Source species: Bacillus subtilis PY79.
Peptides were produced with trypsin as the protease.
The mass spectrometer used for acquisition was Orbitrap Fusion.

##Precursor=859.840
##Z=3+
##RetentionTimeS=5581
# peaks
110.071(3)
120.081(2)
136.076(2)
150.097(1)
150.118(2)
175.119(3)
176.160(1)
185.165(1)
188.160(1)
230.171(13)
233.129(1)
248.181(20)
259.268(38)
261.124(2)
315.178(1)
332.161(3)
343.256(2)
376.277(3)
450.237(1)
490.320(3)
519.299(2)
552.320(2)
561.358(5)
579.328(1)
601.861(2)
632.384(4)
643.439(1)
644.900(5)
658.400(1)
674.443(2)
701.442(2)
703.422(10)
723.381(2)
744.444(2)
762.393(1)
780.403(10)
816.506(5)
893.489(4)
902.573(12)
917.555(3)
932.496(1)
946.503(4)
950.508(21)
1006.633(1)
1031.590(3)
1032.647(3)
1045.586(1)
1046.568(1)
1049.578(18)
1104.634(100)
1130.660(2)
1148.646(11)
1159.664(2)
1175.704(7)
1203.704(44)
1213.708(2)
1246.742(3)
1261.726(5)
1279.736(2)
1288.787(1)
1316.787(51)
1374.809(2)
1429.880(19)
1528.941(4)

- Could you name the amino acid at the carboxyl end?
  Arginine (R).

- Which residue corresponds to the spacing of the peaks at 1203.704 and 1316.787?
  Taking the difference yields 113.083, in agreement with leucine or isoleucine (L/I), residue mass 113.084.

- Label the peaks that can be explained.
  175.12: y1, 579.33: y5, 723.38: y7, 780.40: y8, 893.49: y9, 950.51: y10, 1049.58: y11, 1148.65: y12, 1261.73: y13, 1374.81: y14, 343.26: b1, 902.57: b4, 1104.63: b6, 1203.70: b7, 1316.79: b8, 1429.88: b9, 1528.94: b10, 762.39: y8-H2O, 932.50: y10-H2O, 1175.70: a7, 1288.79: a8, 136.08: Y immonium, 230.17: tag ion

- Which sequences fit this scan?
  [TMT6plex]-IK[TMT6plex]SDSDVLLVVGIGGSYLGAR, probability 0.99
Apparently also in the isolation window: [TMT6plex]-TSTIALTNVTVPYALQIANK[TMT6plex] [z=3] - 376.28: y1, 490.32: y2, 519.30: b3, 561.36: y3, 632.38: b4, 674.44: y4, 703.42: b5, 816.51: b6, 917.56: b7, 1031.59: b8, 1130.66: b9, 1246.74: y9